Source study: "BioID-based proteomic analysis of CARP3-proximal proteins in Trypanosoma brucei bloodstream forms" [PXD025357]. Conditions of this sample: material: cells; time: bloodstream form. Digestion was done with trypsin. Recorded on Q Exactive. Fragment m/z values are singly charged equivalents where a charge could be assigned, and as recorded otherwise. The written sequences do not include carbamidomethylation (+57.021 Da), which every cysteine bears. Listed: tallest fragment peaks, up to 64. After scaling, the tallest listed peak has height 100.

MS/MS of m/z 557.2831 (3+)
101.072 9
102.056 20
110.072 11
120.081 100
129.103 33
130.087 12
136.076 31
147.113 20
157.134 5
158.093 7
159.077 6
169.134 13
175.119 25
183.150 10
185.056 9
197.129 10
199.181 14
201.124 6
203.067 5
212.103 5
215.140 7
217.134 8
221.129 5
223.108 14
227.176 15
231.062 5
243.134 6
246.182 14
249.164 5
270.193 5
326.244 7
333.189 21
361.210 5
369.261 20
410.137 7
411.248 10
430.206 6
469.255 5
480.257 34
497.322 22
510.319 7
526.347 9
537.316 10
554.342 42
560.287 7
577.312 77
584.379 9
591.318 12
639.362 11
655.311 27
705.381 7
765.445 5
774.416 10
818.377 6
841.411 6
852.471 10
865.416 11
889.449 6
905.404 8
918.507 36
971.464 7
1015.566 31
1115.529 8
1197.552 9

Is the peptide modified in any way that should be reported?
Yes: oxidation on M11.

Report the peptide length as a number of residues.
14 residues in total.

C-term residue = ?
Lysine (K).

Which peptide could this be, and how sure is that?
RLVQGPNSYFM(ox)DVK, 99%

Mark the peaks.
147.113 = y1 +K; 246.182 = y2 +V; 361.210 = y3 +D; 655.311 = y5 +FM(ox); 818.377 = y6 +Y; 905.404 = y7 +S; 270.193 = b2 +RL; 369.261 = b3 +V; 497.322 = b4 +Q; 249.164 = b4++; 554.342 = b5 +G; 765.445 = b7 +PN; 852.471 = b8 +S; 129.103 = y1-H2O; 130.087 = y1-NH3; 591.318 = y5-CH4SO; 841.411 = y7-CH4SO; 537.316 = b5-NH3; 526.347 = a5; 410.137 = internal FM(ox)D; 101.072 = imm. Q; 120.081 = imm. F; 136.076 = imm. Y

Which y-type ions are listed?
y1, y2, y3, y5, y6 and y7.